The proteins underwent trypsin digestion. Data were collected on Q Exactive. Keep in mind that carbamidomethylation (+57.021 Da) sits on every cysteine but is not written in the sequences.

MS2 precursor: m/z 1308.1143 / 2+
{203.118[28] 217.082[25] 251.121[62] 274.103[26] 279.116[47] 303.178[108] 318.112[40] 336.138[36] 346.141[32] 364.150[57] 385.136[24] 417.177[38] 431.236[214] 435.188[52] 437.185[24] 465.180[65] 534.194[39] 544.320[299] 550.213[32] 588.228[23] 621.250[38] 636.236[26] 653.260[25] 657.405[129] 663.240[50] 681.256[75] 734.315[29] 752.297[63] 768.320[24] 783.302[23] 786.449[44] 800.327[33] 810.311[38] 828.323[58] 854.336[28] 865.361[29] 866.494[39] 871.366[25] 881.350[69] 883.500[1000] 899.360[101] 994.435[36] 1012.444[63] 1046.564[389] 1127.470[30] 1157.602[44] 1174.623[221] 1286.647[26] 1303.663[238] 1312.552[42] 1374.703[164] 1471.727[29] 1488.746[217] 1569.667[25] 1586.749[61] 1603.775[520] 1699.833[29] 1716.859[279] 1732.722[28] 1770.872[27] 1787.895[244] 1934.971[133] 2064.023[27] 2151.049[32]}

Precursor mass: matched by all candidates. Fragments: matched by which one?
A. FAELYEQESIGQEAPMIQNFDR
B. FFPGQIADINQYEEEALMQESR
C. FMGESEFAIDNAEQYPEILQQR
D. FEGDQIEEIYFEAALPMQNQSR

Select C (FMGESEFAIDNAEQYPEILQQR).

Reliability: 99%
Ion assignments:
303.18,y2
431.24,y3
544.32,y4
657.41,y5
786.45,y6
883.50,y7
1046.56,y8
1174.62,y9
1303.66,y10
1374.70,y11
1488.75,y12
1603.78,y13
1716.86,y14
1787.90,y15
1934.97,y16
2064.02,y17
2151.05,y18
279.12,b2
336.14,b3
465.18,b4
681.26,b6
828.32,b7
899.36,b8
1012.44,b9
1127.47,b10
1312.55,b12
1569.67,b14
1732.72,b15
1157.60,y9-NH3
1286.65,y10-NH3
1471.73,y12-NH3
1586.75,y13-NH3
1699.83,y14-NH3
1770.87,y15-NH3
663.24,b6-H2O
810.31,b7-H2O
881.35,b8-H2O
994.44,b9-H2O
251.12,a2
437.19,a4
653.26,a6
800.33,a7
871.37,a8
217.08,internal ES
274.10,internal GES
318.11,internal MGE
346.14,internal SEF-H2O
364.15,internal SEF
435.19,internal SEFA